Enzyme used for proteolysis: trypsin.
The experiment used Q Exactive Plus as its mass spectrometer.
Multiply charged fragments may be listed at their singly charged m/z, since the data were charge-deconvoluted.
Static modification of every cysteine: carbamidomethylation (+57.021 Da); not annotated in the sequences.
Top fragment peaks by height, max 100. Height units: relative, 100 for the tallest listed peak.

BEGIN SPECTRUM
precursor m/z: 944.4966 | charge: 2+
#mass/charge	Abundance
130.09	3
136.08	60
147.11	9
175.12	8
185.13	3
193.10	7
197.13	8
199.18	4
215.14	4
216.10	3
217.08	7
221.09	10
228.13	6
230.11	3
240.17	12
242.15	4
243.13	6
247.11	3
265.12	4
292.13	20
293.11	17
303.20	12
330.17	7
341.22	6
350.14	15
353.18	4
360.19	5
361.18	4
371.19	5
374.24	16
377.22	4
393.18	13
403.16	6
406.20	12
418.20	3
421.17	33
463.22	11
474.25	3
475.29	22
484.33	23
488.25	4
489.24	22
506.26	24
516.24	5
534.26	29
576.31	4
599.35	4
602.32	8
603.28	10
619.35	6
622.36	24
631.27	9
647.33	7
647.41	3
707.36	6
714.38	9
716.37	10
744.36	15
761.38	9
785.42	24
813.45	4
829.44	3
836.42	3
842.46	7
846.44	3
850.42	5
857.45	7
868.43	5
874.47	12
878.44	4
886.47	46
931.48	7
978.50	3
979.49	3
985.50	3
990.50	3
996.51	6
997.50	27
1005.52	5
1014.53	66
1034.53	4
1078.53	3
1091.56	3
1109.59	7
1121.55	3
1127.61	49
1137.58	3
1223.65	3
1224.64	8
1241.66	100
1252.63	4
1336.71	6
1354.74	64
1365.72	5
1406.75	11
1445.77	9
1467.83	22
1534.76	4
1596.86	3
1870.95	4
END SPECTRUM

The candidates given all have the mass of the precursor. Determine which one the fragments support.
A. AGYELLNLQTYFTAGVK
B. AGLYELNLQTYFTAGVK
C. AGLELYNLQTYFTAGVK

A fits best. Matched b and y ions stand at 18 for A, 16 for B and 15 for C.

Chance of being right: 99%
Labelled peaks:
ion	m/z
y1-NH3	130.09
imm. Y	136.08
y1	147.11
internal-GY-CO	193.10
internal-EL-CO	215.14
internal-GY	221.09
internal-LN	228.13
internal-QT	230.11
internal-LQ	242.15
internal-EL	243.13
internal-TY-H2O	247.11
internal-TY	265.12
b3	292.13
internal-YE	293.11
y3	303.20
internal-LLN	341.22
internal-GYE	350.14
y4	374.24
a4	393.18
b4-H2O	403.16
internal-YEL	406.20
b4	421.17
internal-GYEL	463.22
y5	475.29
a5	506.26
b5-H2O	516.24
b5	534.26
y6	622.36
b7-NH3	744.36
b7	761.38
y7	785.42
b8-NH3	857.45
b8	874.47
y8	886.47
b9-NH3	985.50
y9-H2O	996.51
y9-NH3	997.50
y9	1014.53
y10	1127.61
y11-H2O	1223.65
y11-NH3	1224.64
y11	1241.66
y12	1354.74
y13	1467.83
y14	1596.86